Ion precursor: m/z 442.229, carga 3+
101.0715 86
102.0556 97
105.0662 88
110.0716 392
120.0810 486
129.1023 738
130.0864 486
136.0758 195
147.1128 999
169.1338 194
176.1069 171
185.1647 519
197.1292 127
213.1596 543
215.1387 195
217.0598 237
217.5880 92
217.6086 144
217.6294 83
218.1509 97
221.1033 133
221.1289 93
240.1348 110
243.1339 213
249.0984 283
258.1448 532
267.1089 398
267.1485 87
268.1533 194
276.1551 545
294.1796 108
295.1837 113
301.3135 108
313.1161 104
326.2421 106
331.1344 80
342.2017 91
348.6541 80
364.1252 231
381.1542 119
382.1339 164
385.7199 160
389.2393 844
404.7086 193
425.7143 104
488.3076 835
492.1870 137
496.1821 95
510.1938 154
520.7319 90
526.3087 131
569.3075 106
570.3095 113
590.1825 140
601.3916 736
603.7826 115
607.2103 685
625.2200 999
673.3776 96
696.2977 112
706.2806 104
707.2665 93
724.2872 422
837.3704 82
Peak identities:
147.1128 y1
276.1551 y2
389.2393 y3
488.3076 y4
601.3916 y5
267.1089 b2
382.1339 b3
510.1938 b4
625.2200 b5
313.1161 b5^2
724.2872 b6
837.3704 b7
129.1023 y1-H2O
130.0864 y1-NH3
258.1448 y2-H2O
249.0984 b2-H2O
364.1252 b3-H2O
492.1870 b4-H2O
607.2103 b5-H2O
706.2806 b6-H2O
707.2665 b6-NH3
102.0556 a1
696.2977 a6
185.1647 internal-VL-CO
213.1596 internal-VL
215.1387 internal-LE-CO
243.1339 internal-LE
326.2421 internal-LVL
342.2017 internal-VLE
381.1542 internal-HDQ
496.1821 internal-HDQD
101.0715 imm Q
110.0716 imm H
Proposed sequence: EHDQDVLVLEK
P(correct): 99%
PTMs: none; Monoisotopic mass: 1323.6670 Da; Backbone bonds with an ion: 9 of 10; From protein: Rap guanine nucleotide exchange factor 4 (Rapgef4, Q9EQZ6); Precursor neutral mass: 1323.665 Da; Order not fixed by the main ion series: E1-H2

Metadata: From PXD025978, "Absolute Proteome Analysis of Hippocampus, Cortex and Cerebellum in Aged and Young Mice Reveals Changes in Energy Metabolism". In terms of species, the sample is from Mus musculus. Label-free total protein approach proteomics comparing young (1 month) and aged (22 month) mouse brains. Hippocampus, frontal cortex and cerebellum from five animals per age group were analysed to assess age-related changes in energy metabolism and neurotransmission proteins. Sample details: strain: C57BL/10J; extract: SDS lysate, MED FASP LysC and trypsin digest. The proteins underwent trypsin digestion. Spectra from Q Exactive HF, fragmentation method HCD.